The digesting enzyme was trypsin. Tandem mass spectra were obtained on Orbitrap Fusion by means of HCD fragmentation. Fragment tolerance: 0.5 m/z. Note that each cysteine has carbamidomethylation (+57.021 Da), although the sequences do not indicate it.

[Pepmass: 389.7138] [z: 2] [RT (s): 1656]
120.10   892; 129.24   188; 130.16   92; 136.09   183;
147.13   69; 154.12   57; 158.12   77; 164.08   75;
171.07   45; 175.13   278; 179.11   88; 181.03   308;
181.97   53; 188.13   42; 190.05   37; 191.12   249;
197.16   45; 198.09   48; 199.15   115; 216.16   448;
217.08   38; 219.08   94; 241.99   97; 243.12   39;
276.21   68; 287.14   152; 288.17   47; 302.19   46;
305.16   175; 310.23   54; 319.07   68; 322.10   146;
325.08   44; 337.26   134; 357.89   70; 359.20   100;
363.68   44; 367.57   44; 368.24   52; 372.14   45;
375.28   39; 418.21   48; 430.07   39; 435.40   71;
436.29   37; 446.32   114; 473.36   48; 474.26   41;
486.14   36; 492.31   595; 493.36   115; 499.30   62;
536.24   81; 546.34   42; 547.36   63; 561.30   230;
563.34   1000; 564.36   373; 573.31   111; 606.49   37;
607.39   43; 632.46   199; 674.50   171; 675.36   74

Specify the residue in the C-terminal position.
R, arginine.

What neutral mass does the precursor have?
It comes to 777.413 Da, via (m/z − 1.00728) × 2.

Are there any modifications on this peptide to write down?
No reportable modification.

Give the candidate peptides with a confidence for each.
SQAGLFR (confident)

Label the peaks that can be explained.
120.10 imm F, 158.12 y1-17, 175.13 y1, 188.13 a2, 198.09 b2-18, 199.15 b2-17, 216.16 b2, 287.14 b3, 305.16 y2-17, 322.10 y2, 418.21 y3-17, 435.40 y3, 492.31 y4, 493.36 y4+i, 546.34 y5-17, 563.34 y5, 564.36 y5+i

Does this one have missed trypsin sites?
There are none.

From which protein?
Universal stress protein (KEC54_19280, A0AAX3WAQ6), residues 242 to 248 (other genes whose proteins hold it: 2).

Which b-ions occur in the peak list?
b2 and b3.